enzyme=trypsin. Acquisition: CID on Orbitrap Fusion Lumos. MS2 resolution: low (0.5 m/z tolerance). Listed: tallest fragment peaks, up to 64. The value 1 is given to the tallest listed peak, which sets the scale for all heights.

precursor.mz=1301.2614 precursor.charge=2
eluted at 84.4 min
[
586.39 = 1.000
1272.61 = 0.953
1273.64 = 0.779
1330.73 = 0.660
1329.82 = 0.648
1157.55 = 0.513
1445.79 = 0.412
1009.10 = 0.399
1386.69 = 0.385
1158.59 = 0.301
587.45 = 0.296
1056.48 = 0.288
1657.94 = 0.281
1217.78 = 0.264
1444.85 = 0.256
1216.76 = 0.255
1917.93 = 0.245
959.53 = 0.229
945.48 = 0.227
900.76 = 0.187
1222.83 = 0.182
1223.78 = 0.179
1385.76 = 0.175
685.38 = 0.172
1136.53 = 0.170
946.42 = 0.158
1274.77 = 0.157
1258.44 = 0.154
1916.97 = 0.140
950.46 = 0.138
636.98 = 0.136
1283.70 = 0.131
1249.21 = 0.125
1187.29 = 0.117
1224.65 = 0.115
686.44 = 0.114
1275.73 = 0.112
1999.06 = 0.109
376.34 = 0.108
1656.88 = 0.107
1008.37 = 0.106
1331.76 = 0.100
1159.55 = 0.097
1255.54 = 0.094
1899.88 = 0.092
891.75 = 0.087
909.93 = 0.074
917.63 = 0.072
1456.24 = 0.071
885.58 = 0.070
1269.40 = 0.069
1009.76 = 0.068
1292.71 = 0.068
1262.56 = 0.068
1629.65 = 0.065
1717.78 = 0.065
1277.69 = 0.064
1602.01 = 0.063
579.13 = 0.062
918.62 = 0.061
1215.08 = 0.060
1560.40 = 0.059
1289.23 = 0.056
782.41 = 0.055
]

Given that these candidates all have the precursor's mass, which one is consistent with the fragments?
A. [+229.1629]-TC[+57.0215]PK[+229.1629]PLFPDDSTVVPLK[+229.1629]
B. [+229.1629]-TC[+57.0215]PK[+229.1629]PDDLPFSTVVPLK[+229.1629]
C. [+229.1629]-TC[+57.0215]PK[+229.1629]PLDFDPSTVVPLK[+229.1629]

Chosen: B ([+229.1629]-TC[+57.0215]PK[+229.1629]PDDLPFSTVVPLK[+229.1629]). Match counts for b and y ions: 12 for A, 18 for B and 13 for C.

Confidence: 99%
Fragment assignments:
- 376.34: y1
- 586.39: y3
- 587.45: y3 iso1
- 685.38: y4
- 885.58: y6
- 917.63: a4
- 945.48: b4
- 946.42: b4 iso1
- 1157.55: b6
- 1158.59: b6 iso1
- 1216.76: y9
- 1255.54: b7-NH3
- 1272.61: b7
- 1273.64: b7 iso1
- 1329.82: y10
- 1330.73: y10 iso1
- 1385.76: b8
- 1444.85: y11
- 1602.01: a10
- 1656.88: y13
- 1916.97: b13
- 1999.06: b14-NH3